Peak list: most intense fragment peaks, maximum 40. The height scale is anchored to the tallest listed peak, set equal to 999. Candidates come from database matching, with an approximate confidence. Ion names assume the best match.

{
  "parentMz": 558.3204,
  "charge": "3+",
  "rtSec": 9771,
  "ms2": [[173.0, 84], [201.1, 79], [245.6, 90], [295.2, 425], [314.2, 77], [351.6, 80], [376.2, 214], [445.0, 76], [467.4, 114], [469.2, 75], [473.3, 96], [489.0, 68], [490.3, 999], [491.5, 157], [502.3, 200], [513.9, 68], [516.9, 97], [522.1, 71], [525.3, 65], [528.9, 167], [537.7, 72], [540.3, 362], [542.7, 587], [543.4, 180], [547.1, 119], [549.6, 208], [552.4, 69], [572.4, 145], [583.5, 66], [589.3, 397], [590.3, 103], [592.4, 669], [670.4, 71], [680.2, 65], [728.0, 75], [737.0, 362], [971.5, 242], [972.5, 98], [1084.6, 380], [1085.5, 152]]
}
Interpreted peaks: a2 = 173.0, b2 = 201.1, y2^2 = 245.6, y3^2 = 295.2, b3 = 314.2, y4^2 = 351.6, y1 = 376.2, y5^2 = 445.0, y2-17 = 473.3, y2 = 490.3, y6^2 = 502.3, b5-17 = 540.3, b9^2 = 542.7, p-18^3 = 552.4, b10-18^2 = 583.5, y3 = 589.3, y3 isotope = 590.3, b10^2 = 592.4, b6 = 670.4, y9^2 = 680.2, y10-18^2 = 728.0, y10^2 = 737.0, b8 = 971.5, b8 isotope = 972.5, b9 = 1084.6, b9 isotope = 1085.5
Proposed sequence: SILDQLDWIVNK[+229.1629]
Confidence: almost certain, 99%
Competing matches: none close
Modifications: a TMT 6/10/11-plex tag on K12 | Intensity explained: 79% | Bond coverage: 8 of 11 | Taxon: Homo sapiens

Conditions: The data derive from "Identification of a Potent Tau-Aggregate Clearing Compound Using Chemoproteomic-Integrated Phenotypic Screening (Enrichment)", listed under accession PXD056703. The sample under study is from Homo sapiens. Live SH-SY5Y cells treated with probe (5 µM) ± competitor (25 µM) 30 min; lysis, CuAAC click to biotin-azide, MeOH/CHCl3 precipitation, reduction/alkylation, streptavidin enrichment, on-bead trypsin digestion, TMT labelling, fractionation; Orbitrap Fusion Lumos. Conditions of this sample: strain: SH-SY5Y; material: cell lysate; extract: streptavidin enrichment of probe-labelled proteins. Proteins were cut into peptides with trypsin. How were the spectra acquired? On Orbitrap Fusion Lumos, using CID. Fragment m/z values are accurate only to about 0.5.